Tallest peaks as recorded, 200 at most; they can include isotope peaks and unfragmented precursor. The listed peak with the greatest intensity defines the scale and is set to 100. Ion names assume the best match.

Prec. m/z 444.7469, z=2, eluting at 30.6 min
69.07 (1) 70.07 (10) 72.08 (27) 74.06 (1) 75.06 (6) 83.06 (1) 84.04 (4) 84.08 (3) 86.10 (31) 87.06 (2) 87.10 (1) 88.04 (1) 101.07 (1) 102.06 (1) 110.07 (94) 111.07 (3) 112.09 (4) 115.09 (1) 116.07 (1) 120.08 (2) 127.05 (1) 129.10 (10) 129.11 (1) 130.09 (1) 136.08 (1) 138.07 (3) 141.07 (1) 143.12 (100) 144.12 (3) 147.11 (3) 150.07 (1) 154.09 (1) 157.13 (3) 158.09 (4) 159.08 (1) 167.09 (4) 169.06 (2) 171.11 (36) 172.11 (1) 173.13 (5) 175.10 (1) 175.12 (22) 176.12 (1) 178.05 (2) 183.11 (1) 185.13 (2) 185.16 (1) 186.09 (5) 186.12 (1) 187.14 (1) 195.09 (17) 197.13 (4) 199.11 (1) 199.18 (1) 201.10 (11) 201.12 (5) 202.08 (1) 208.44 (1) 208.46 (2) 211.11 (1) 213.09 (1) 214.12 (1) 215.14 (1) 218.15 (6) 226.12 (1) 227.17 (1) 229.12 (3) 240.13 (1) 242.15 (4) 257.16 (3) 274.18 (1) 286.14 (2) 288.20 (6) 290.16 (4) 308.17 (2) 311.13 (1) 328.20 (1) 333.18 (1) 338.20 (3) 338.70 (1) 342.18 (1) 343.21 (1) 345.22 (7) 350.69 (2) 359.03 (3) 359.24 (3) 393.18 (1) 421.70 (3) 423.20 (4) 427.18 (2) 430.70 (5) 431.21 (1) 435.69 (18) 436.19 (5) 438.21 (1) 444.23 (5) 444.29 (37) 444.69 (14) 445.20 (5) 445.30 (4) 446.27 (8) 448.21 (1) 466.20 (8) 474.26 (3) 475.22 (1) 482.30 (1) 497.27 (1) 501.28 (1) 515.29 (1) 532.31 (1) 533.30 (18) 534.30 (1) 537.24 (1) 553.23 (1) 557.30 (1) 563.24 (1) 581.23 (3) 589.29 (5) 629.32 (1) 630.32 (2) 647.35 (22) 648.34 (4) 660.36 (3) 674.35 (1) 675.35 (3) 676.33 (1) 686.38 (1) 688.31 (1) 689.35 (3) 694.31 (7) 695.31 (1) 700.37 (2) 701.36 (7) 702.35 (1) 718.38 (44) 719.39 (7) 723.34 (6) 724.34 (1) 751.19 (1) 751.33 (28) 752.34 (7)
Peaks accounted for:
| m/z | ion |
|---|---|
| 72.08 | V immonium |
| 74.06 | T immonium |
| 86.10 | L/I immonium |
| 87.06 | N immonium |
| 87.10 | L/I immonium 13C |
| 112.09 | R-NH3 immonium |
| 129.11 | R immonium |
| 143.12 | a2 |
| 144.12 | a2 13C |
| 157.13 | IA-CO internal |
| 158.09 | y1-NH3 |
| 171.11 | b2 |
| 172.11 | b2 13C |
| 175.12 | y1 |
| 176.12 | y1 13C |
| 185.13 | IA internal |
| 186.09 | AN internal |
| 202.08 | NS internal |
| 242.15 | b3 |
| 257.16 | y2-NH3 |
| 274.18 | y2 |
| 328.20 | y3-NH3 |
| 345.22 | y3 |
| 350.69 | y7-H2O 2+ |
| 515.29 | y5-H2O |
| 533.30 | y5 |
| 534.30 | y5 13C |
| 630.32 | y6-NH3 |
| 647.35 | y6 |
| 700.37 | y7-H2O |
| 701.36 | y7-NH3 |
| 718.38 | y7 |
| 719.39 | y7 13C |
Top candidate: GIANSTAVR - almost certain
Modified residues: none | Formula: C36H65N13O13 | Precursor error: -3.6 ppm | From protein: Hydrolase (RAM_38310, A0A9R0P4M9) | Location: 125-133 | Neutral mass: 887.479 Da | Stretches of unproven order: G1-I2, S5-T6

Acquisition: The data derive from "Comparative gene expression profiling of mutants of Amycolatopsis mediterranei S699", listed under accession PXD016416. Sample source (organism): Amycolatopsis mediterranei S699. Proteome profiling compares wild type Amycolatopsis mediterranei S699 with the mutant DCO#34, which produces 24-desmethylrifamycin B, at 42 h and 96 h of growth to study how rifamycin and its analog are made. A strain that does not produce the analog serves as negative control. Sample conditions: material: cells. Digestion was done with trypsin. The experiment used Q Exactive as its mass spectrometer.